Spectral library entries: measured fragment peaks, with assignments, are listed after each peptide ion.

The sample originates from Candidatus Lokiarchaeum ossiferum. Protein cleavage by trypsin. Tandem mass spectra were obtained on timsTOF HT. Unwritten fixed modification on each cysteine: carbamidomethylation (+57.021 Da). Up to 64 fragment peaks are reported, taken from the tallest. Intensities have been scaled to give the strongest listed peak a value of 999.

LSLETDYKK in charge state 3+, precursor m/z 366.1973
896.476; 46 y7,
896.467; 73,
784.375; 246,
783.387; 999 y6,
783.369; 128,
783.358; 60,
767.385; 73,
765.383; 340 y6-18,
765.366; 109,
765.353; 131,
748.360; 70,
747.644; 33,
703.335; 40,
686.387; 36,
655.306; 40,
655.296; 51,
654.347; 704 y5,
637.321; 51 y5-17,
637.313; 30,
637.281; 57,
636.492; 36,
636.327; 43 y5-18,
629.333; 41,
623.263; 61,
608.334; 30,
594.279; 36,
593.295; 37,
564.130; 39,
554.295; 167,
553.298; 84 y4,
553.285; 33,
534.286; 43,
526.253; 52,
510.217; 49,
509.175; 44,
508.235; 76 int(TDYK),
503.239; 43,
500.173; 51,
492.253; 66 y8^2,
491.164; 55,
481.197; 59,
478.228; 55,
464.165; 36,
463.178; 35,
439.280; 32,
438.268; 234 y3,
427.158; 70,
400.109; 30,
396.663; 44,
383.190; 173 y6-18^2,
352.841; 79,
348.124; 35,
347.128; 30,
331.168; 72,
330.165; 53 int(SLE),
328.142; 53,
328.117; 32,
310.101; 36,
296.196; 52 b3-18,
292.162; 30 int(YK),
220.142; 50,
219.636; 80 y3^2,
215.148; 41,
201.122; 31 b2
How sure: 0.99

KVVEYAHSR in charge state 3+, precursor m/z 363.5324
878.355; 257,
861.425; 137 y7,
859.317; 46,
762.353; 587 y6,
745.336; 43,
745.322; 34 y6-17,
744.345; 55 y6-18,
723.261; 47,
722.246; 31,
667.325; 77,
650.295; 45,
635.353; 41,
633.311; 388 y5,
618.211; 37,
602.319; 38 b5-17,
582.348; 95,
581.350; 31,
581.337; 125,
564.310; 33,
508.796; 44,
508.210; 459,
499.211; 199,
493.213; 42,
478.198; 38,
470.249; 185 y4,
439.695; 56,
439.682; 999,
439.668; 35,
439.262; 51 b4-17,
431.215; 100 y7^2,
430.676; 379,
430.159; 38,
422.667; 44,
418.274; 103,
409.679; 47,
399.215; 84,
399.206; 74 y3,
393.692; 35,
381.679; 90 y6^2,
381.667; 33,
372.674; 52 y6-18^2,
357.482; 41,
351.478; 37,
348.664; 34,
345.145; 52,
343.483; 31,
342.679; 46,
339.485; 56,
339.142; 588,
334.162; 54,
334.132; 36,
333.808; 59,
333.139; 229,
327.136; 37,
318.474; 31,
308.650; 41 y5-17^2,
303.168; 41,
291.172; 124,
289.143; 40,
262.146; 53 y2,
244.161; 38,
224.059; 34,
209.104; 56,
193.073; 36
How sure: 0.99

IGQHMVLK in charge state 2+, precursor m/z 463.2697
841.460; 38,
812.446; 379 y7,
784.316; 53,
779.425; 54 b7,
774.393; 42,
773.378; 999,
756.353; 503,
755.411; 42 y6,
742.486; 44,
738.399; 46 y6-17,
738.350; 73,
666.347; 157,
666.336; 111 b6,
666.326; 60,
662.282; 47,
659.359; 41,
659.334; 660,
649.312; 79 b6-17,
641.337; 48,
627.369; 50 y5,
627.356; 68,
610.351; 42,
567.273; 142 b5,
556.269; 37,
555.242; 56,
553.271; 54,
553.253; 105,
539.279; 42 a5,
530.298; 328,
530.285; 53,
530.215; 75,
530.202; 49,
513.272; 52,
513.190; 89,
496.234; 85,
490.304; 88 y4,
470.181; 39,
455.273; 39,
455.191; 37,
443.265; 96,
441.169; 42,
426.239; 43,
426.190; 40,
418.210; 40,
408.224; 52,
406.726; 145 y7^2,
403.208; 39,
391.709; 49,
389.144; 59,
383.152; 64,
378.208; 51 y6^2,
370.164; 56,
357.182; 45,
337.148; 40,
323.144; 70,
321.160; 42,
315.198; 227,
310.141; 39,
310.100; 40,
269.105; 69,
261.199; 52,
244.163; 185,
226.149; 66,
226.086; 42
How sure: 0.99

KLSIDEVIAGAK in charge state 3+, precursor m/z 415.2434
786.432; 72,
785.442; 625 b7,
767.438; 50 b7-18,
757.459; 74,
757.438; 42 a7,
715.462; 47,
691.365; 57,
688.298; 41,
686.390; 45,
686.371; 787 b6,
686.336; 44,
669.386; 46 y7-18,
669.379; 39,
668.365; 180 b6-18,
658.383; 39,
658.372; 96 a6,
577.327; 39,
573.289; 69,
560.354; 39,
559.324; 39,
559.264; 41,
558.358; 65 y6,
557.332; 256 b5,
557.321; 43,
545.321; 77,
539.314; 85 b5-18,
530.285; 57,
517.265; 40,
516.817; 53,
502.233; 59,
499.283; 52,
488.282; 39,
460.291; 189,
459.294; 999 y5,
446.295; 48,
445.205; 83,
445.190; 125 int(SIDE),
445.182; 49,
444.233; 39,
427.182; 51,
396.296; 97,
385.225; 57,
384.193; 76,
379.661; 41,
358.159; 39 int(IDE),
357.219; 46,
356.246; 44,
355.196; 39,
346.219; 58,
346.207; 657 y4,
346.197; 148,
334.178; 64,
329.223; 62,
329.214; 102 b3,
326.222; 47,
311.207; 66 b3-18,
311.195; 70,
300.198; 53,
300.178; 51,
286.198; 44,
285.222; 57,
276.121; 63,
275.168; 171 y3,
219.645; 38
How sure: 0.99

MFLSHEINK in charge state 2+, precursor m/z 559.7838
987.527; 345 y8,
973.455; 111,
972.469; 77 b8,
972.439; 34,
971.499; 30,
971.323; 34,
953.505; 27,
858.417; 232 b7,
841.426; 50,
841.408; 53,
840.457; 999 y7,
840.415; 29 b7-18,
823.442; 30,
823.430; 61 y7-17,
805.416; 29,
746.327; 35,
745.354; 42,
745.334; 136 b6,
733.934; 28,
727.376; 817 y6,
727.353; 64,
717.329; 41,
709.364; 59 y6-18,
694.360; 32,
694.346; 106,
683.842; 31,
640.345; 361 y5,
615.283; 41,
614.293; 125,
605.307; 30,
598.291; 31,
598.274; 40 b5-18,
587.955; 29,
581.265; 53,
580.309; 194,
552.312; 28,
552.283; 40,
551.277; 30 precursor-17^2,
551.270; 29,
550.784; 90 precursor-18^2,
546.300; 43,
503.281; 118 y4,
499.297; 32,
499.268; 28,
495.219; 29,
494.774; 36,
494.266; 297 y8^2,
467.225; 268 int(LSHE),
449.262; 30,
443.725; 28,
421.229; 39,
420.733; 217 y7^2,
392.193; 33 b3,
380.190; 30 int(HEI),
374.243; 60 y3,
364.191; 58 y6^2,
354.138; 135,
338.178; 48,
303.157; 36,
279.114; 215 b2,
261.154; 70 y2,
251.119; 343 a2,
225.094; 32,
206.099; 86
How sure: 0.99